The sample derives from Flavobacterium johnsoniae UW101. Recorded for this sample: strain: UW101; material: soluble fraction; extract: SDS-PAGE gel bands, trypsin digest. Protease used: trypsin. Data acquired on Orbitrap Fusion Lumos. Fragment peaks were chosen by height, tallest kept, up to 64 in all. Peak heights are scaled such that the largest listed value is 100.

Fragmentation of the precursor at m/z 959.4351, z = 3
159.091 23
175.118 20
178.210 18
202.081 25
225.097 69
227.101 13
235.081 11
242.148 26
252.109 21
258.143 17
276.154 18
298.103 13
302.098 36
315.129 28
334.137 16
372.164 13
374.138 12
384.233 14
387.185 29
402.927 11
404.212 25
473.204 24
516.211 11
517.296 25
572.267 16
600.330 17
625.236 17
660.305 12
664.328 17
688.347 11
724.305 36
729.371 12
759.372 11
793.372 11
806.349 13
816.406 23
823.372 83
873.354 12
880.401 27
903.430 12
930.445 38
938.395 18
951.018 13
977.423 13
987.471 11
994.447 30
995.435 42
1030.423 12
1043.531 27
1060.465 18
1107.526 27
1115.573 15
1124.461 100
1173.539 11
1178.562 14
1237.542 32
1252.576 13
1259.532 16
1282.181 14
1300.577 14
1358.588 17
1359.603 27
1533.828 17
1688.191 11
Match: NHPEM[+15.9949]VVDGEIQADFALNSEM[+15.9949]LQEK
Posterior probability: 0.99
Other possibilities: n/a
Molecular formula: C121H190N32O45S2; Mass error: -5.9 ppm; Intensity explained: 67%; Backbone bonds with an ion: 16 of 24; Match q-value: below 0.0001
Peaks accounted for: 276.15 y2+ +EK; 404.21 y3+ +Q; 517.30 y4+ +L; 664.33 y5+ +M[+15.9949]; 793.37 y6+ +E; 880.40 y7+ +S; 994.45 y8+ +N; 1107.53 y9+ +L; 1178.56 y10+ +A; 252.11 b2+ +NH; 625.24 b5+ +PEM[+15.9949]; 724.31 b6+ +V; 823.37 b7+ +V; 938.40 b8+ +D; 1124.46 b10+ +GE; 1237.54 b11+ +I; 258.14 y2-H2O+; 387.19 y3-NH3+; 600.33 y5-CH4SO+; 729.37 y6-CH4SO+; 816.41 y7-CH4SO+; 930.45 y8-CH4SO+; 1043.53 y9-CH4SO+; 235.08 b2-NH3+; 660.31 b6-CH4SO+; 759.37 b7-CH4SO+; 806.35 b7-NH3+; 1060.47 b10-CH4SO+; 1173.54 b11-CH4SO+; 202.08 internal-NS; 227.10 internal-PE; 242.15 internal-IQ; 302.10 internal-DGE; 315.13 internal-QAD; 334.14 internal-ADF; 374.14 internal-PEM[+15.9949]; 473.20 internal-PEM[+15.9949]V; 572.27 internal-PEM[+15.9949]VV